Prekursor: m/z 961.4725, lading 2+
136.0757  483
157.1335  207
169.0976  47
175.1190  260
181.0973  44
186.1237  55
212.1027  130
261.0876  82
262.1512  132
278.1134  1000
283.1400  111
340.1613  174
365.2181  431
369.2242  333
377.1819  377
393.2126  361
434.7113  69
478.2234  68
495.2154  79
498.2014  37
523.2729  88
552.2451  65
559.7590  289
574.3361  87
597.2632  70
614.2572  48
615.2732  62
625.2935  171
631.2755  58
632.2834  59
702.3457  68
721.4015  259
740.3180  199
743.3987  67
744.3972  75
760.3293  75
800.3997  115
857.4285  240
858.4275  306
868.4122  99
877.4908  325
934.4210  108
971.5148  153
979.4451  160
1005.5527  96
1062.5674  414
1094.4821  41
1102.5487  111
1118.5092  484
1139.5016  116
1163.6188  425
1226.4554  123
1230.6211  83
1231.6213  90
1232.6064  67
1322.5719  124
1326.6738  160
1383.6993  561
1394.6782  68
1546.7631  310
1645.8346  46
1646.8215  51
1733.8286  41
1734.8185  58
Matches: {"HKLPDCSLRLYGSSCSR": "strong"}
Modified residues: none; Bond coverage: 5 of 16; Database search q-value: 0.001; Measured neutral mass: 1920.930 Da
Annotation:
136.0757: immonium Y
175.1190: y1
262.1512: y2
1163.6188: b10
1326.6738: b11
1383.6993: b12

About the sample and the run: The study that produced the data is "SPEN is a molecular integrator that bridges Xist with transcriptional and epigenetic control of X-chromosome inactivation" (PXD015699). Taxonomy: Mus musculus. The sample: material: nuclear extract; extract: GFP-trap immunoprecipitate. Protein digestion was performed with trypsin. Fragmentation by HCD; spectra measured on Q Exactive HF-X.